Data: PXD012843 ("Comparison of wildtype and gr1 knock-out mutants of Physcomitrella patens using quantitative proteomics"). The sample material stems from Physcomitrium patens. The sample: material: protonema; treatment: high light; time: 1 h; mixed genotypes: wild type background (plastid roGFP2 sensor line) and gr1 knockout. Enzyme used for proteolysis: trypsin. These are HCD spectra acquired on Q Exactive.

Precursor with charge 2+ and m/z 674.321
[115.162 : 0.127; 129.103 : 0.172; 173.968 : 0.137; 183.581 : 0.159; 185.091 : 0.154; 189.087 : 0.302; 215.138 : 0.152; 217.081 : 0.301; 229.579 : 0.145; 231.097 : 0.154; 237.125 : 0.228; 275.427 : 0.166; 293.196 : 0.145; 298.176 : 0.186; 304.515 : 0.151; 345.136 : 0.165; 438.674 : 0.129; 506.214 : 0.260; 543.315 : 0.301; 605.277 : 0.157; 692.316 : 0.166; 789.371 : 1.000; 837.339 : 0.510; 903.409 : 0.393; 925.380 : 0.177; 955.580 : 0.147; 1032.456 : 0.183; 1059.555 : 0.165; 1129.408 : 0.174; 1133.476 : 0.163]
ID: ITTENPSVGNC(cam)R [very high, 99%]
Molecular formula: C53H90N18O21S
Share of listed intensity explained: 37%
Bond coverage: 7 of 11
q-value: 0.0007
Explained peaks:
- y4, 506.21
- y5, 605.28
- y6, 692.32
- y7, 789.37
- y8, 903.41
- y9, 1032.46
- b2, 215.14
- b3-H2O, 298.18